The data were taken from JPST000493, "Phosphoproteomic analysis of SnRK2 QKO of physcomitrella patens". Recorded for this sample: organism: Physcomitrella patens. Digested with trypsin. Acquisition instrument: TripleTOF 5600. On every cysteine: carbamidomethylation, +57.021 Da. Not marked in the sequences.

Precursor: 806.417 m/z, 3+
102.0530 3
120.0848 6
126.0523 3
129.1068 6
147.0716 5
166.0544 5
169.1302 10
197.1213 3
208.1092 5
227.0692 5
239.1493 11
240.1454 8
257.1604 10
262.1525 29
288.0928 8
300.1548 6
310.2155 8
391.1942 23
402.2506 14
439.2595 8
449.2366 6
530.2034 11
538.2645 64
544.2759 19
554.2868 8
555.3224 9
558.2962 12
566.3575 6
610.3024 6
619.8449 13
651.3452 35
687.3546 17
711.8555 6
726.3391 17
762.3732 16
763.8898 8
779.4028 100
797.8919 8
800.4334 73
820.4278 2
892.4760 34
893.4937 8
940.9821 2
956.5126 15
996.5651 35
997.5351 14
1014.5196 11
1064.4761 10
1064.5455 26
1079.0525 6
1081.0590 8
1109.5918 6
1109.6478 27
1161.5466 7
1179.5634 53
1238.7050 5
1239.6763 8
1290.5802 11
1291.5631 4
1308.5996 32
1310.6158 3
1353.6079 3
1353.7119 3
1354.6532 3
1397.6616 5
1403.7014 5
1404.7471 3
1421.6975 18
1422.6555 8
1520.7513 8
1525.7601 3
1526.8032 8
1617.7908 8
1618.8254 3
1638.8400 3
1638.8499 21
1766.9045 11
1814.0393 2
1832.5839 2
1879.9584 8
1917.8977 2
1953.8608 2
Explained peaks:
239.1493,b_2-H2O
257.1604,b_2
262.1525,y_2
300.1548,GQ[Deamidated]I internal
310.2155,IPV internal
391.1942,y_3
439.2595,Q[Deamidated]IPV internal
449.2366,b_8++
538.2645,y_4
544.2759,PFGQ[Deamidated]I internal
554.2868,PVLED internal
555.3224,b_10++
558.2962,b_5
619.8449,b_11++
651.3452,y_5
687.3546,b_6
762.3732,y_6-NH3
779.4028,y_6
800.4334,b_7
892.4760,y_7
996.5651,b_9
1064.5455,y_9
1081.0590,y_19++
1109.6478,b_10
1161.5466,y_10-H2O
1179.5634,y_10
1290.5802,y_11-H2O
1291.5631,y_11-NH3
1308.5996,y_11
1353.7119,b_12
1403.7014,y_12-H2O
1421.6975,y_12
1520.7513,y_13
1525.7601,b_14
1617.7908,y_14
1638.8400,b_15
1766.9045,b_16
1879.9584,b_17
Putative peptide: KQPFGQ[Deamidated]IPVLEDGDIQIFESR, probability 0.95
Mods: deamidation on Q6
Calculated mass: 2416.2274 Da
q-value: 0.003
Order taken from the database: K1-Q2, P3-G5, G13-D14, S20-R21